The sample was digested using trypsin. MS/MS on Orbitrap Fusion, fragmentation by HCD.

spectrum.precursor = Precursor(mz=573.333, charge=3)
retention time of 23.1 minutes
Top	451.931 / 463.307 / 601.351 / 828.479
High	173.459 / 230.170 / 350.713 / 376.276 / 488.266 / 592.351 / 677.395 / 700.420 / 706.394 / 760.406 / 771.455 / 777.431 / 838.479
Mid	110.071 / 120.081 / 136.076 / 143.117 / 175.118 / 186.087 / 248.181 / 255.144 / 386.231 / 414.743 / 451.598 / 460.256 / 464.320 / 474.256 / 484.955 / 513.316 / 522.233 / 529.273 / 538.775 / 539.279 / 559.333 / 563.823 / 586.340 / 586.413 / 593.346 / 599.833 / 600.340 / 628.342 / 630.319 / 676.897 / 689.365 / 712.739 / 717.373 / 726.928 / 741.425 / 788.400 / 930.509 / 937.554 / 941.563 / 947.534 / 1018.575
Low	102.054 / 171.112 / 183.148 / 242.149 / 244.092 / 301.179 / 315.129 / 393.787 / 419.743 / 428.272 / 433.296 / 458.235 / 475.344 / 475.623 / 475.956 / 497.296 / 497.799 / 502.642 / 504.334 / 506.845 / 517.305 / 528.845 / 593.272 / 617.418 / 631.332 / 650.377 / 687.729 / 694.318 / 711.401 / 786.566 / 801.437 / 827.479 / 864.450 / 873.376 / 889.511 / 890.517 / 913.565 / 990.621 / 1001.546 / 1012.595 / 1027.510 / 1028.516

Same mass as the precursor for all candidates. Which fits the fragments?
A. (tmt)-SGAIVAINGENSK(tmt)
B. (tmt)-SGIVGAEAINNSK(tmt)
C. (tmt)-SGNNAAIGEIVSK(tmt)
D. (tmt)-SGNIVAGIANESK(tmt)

D; (tmt)-SGNIVAGIANESK(tmt). b and y ions with a match: 4 for A, 2 for B, 3 for C and 15 for D.

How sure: very high, 99%
Assignments:
m/z 102.054: imm E
m/z 143.117: internal-VA-CO
m/z 171.112: internal-VA
m/z 186.087: internal-AN
m/z 230.170: tag ion
m/z 242.149: internal-AGI
m/z 244.092: internal-NE
m/z 315.129: internal-ANE
m/z 376.276: y(1)
m/z 463.307: y(2)
m/z 488.266: b(3)
m/z 592.351: y(3)
m/z 601.351: b(4)
m/z 689.365: y(4)-NH3
m/z 700.420: b(5)
m/z 706.394: y(4)
m/z 760.406: y(5)-NH3
m/z 771.455: b(6)
m/z 777.431: y(5)
m/z 828.479: b(7)
m/z 890.517: y(6)
m/z 913.565: a(8)
m/z 930.509: y(7)-NH3
m/z 941.563: b(8)
m/z 947.534: y(7)
m/z 1001.546: y(8)-NH3
m/z 1012.595: b(9)
m/z 1018.575: y(8)